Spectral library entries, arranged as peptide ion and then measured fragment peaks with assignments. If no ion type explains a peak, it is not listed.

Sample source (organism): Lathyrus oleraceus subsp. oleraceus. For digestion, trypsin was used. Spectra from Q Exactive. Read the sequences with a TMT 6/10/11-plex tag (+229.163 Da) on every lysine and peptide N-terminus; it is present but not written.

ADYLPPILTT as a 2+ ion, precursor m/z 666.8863
120.066 3 y(1)
136.076 2 Imm-Y
167.118 2 internal PP-CO
183.149 5 internal LP-CO
187.144 4 internal LT-CO
195.113 3 internal PP
203.102 6 y(2)-H2O
211.144 4 internal LP
215.139 5 internal LT
221.113 7 y(2)
230.170 8 whole tag
273.212 2 a(1)
301.207 4 b(1)
308.196 8 internal LPP
316.186 2 y(3)-H2O
416.234 56 b(2)
421.280 4 internal LPPI
551.302 14 a(3)
579.297 70 b(3)
664.386 18 a(4)
674.369 2 b(4)-H2O
692.381 100 b(4)
789.434 6 b(5)
971.576 1 a(7)
999.571 1 b(7)
Certainty: 99%

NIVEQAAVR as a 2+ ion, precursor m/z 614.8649
112.087 10 Imm-R-NH3
158.092 16 y(1)-NH3
175.119 71 y(1)
230.170 100 whole tag
257.161 8 y(2)-NH3
316.218 14 a(1)
344.213 49 b(1)
357.177 6 internal VEQ
429.303 10 a(2)
457.297 40 b(2)
544.320 22 y(5)
556.366 33 b(3)
673.361 8 y(6)
685.408 39 b(4)
772.430 16 y(7)
785.471 8 a(5)
813.468 19 b(5)
884.510 26 b(6)
955.544 13 b(7)
1228.720 61 precursor
Certainty: 99%

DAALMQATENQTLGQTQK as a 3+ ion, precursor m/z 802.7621
203.103 3 internal TE-CO
212.103 5 internal QT-H2O
213.087 5 internal TE-H2O
230.114 2 internal QT
230.170 52 whole tag
231.097 3 internal TE
243.109 6 internal NQ
260.106 5 internal MQ
345.141 2 internal TEN
345.197 9 b(1)
376.275 31 y(1)
388.240 4 a(2)
416.234 17 b(2)
459.276 7 a(3)
487.272 55 b(3)
487.307 7 y(2)-NH3
504.334 18 y(2)
572.360 9 a(4)
600.355 100 b(4)
605.381 26 y(3)
703.399 4 a(5)
716.418 3 y(4)-NH3
731.396 55 b(5)
772.450 3 y(5)-H2O
773.436 5 y(5)-NH3
790.462 36 y(5)
831.460 6 a(6)
859.455 41 b(6)
903.549 13 y(6)
930.491 19 b(7)
1004.597 8 y(7)
1013.528 5 b(8)-H2O
1031.540 9 b(8)
1160.583 5 b(9)
Certainty: 99%

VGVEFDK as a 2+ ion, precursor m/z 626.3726
120.081 5 Imm-F
230.170 100 whole tag
301.244 18 a(1)
329.239 13 b(1)
376.275 41 y(1)
386.260 18 b(2)
457.334 8 a(3)
485.328 13 b(3)
491.304 7 y(2)
586.375 4 a(4)
614.370 15 b(4)
638.370 9 y(3)
733.443 2 a(5)
761.443 3 b(5)
767.415 6 y(4)
876.465 14 b(6)
923.505 14 y(6)
1251.730 38 precursor
Certainty: 99%